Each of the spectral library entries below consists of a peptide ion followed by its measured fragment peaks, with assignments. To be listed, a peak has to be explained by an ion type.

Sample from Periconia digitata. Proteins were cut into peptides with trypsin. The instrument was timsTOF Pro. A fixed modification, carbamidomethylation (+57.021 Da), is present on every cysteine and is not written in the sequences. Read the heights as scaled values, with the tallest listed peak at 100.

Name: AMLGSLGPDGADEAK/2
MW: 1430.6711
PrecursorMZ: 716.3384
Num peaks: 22
315.162 2 internal GSLG
347.190 1 y3
521.237 2 y11-18^2+
545.307 10 a6
555.294 7 b6-18
558.752 3 y12^2+
573.300 6 b6
590.273 7 y6
606.796 2 y13-17^2+
612.318 1 b7-18
615.302 20 y13^2+
630.324 3 b7
705.301 1 y7
802.357 38 y8
859.372 100 y9
972.460 31 y10
1059.491 23 y11
1098.500 3 y12-18
1116.511 44 y12
1229.599 10 y13
1360.644 6 y14
1431.663 26 p
Estimated probability: 0.99

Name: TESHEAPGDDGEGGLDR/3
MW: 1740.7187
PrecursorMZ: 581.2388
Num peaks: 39
286.135 5 internal GLD
323.663 2 y6^2+
328.134 3 b6^2+
338.140 2 internal HEA
354.136 3 internal ESH
376.661 3 b7^2+
403.225 1 y3
442.156 1 internal PGDDG
460.249 23 y4
517.267 100 y5
535.726 4 y11-17^2+
548.707 9 b11^2+
571.192 2 internal PGDDGE
584.232 12 b5
604.222 5 b12-18^2+
632.737 3 b13-18^2+
637.251 10 b6-18
641.729 10 b13^2+
646.303 24 y6
655.265 75 b6
685.316 10 y7-18
703.329 33 y7
726.788 6 b15^2+
791.318 5 b8-18
800.351 8 y8-18
809.325 20 b8
818.356 23 y8
906.355 2 b9-18
915.388 2 y9-18
924.373 20 b9
933.375 5 y9
972.411 7 y10-18
990.398 4 y10
1039.390 42 b10
1069.441 21 y11-18
1078.407 15 b11-18
1087.445 30 y11
1096.408 17 b11
1225.459 35 b12
Estimated probability: 0.99

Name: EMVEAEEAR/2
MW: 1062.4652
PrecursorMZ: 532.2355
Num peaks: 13
261.089 2 b2
342.143 4 b3-18
360.156 2 b3
375.193 2 y3
471.188 4 b4-18
489.199 2 b4
504.236 8 y4
542.225 2 b5-18
575.273 52 y5
686.303 18 y6-18
704.315 100 y6
803.385 62 y7
934.425 4 y8
Estimated probability: 0.99

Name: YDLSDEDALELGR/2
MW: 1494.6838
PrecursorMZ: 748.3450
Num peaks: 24
279.096 2 b2
345.221 3 y3
392.179 4 b3
461.196 1 b4-18
474.264 6 y4
479.211 3 b4
576.225 1 b5-18
587.348 6 y5
594.244 3 b5
658.384 8 y6
723.277 2 b6
773.413 13 y7
838.309 2 b7
891.339 2 b8-18
902.456 8 y8
909.347 1 b8
1017.481 18 y9
1022.432 3 b9
1104.514 26 y10
1151.470 2 b10
1199.596 2 y11-18
1217.598 15 y11
1332.623 4 y12
1495.679 100 p
Estimated probability: 0.99

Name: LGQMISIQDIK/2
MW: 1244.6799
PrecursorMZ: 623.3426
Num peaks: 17
299.165 12 b3
343.189 4 y6-18^2+
430.203 3 b4
444.204 10 internal SIQD
503.277 3 y4
612.316 4 b6-18
616.355 6 y5
685.378 4 y6-18
703.394 100 y6
799.459 4 y7-17
816.482 27 y7
871.460 4 b8
929.521 3 y8-18
947.516 51 y8
986.486 8 b9
1057.558 23 y9-18
1132.613 20 y10
Estimated probability: 0.99